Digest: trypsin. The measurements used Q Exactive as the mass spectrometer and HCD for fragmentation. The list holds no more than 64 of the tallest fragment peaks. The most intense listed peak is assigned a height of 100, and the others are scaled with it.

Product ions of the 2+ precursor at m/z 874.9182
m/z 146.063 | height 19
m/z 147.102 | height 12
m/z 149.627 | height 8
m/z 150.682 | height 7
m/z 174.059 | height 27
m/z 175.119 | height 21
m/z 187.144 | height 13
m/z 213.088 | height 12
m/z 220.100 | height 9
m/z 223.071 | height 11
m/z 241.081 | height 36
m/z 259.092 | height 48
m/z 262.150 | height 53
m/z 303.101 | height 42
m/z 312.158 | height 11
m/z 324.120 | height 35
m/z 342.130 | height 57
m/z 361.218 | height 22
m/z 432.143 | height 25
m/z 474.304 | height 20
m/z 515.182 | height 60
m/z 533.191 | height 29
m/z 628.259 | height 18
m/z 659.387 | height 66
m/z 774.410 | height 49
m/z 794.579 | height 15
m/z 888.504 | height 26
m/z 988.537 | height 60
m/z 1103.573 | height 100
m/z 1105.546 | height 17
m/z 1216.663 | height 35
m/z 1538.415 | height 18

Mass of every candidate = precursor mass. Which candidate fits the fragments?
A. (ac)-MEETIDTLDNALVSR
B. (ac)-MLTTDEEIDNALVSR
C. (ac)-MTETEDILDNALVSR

A; (ac)-MEETIDTLDNALVSR.

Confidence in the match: confident, 99%
What each peak is: y1 at 175.119, y2 at 262.150, y3 at 361.218, y4 at 474.304, y6 at 659.387, y7 at 774.410, y9 at 988.537, y10 at 1103.573, y11 at 1216.663, b1 at 174.059, b2 at 303.101, b3 at 432.143, b4 at 533.191, b4-H2O at 515.182, b5-H2O at 628.259, a1 at 146.063, int(EE-H2O) at 241.081, int(EE) at 259.092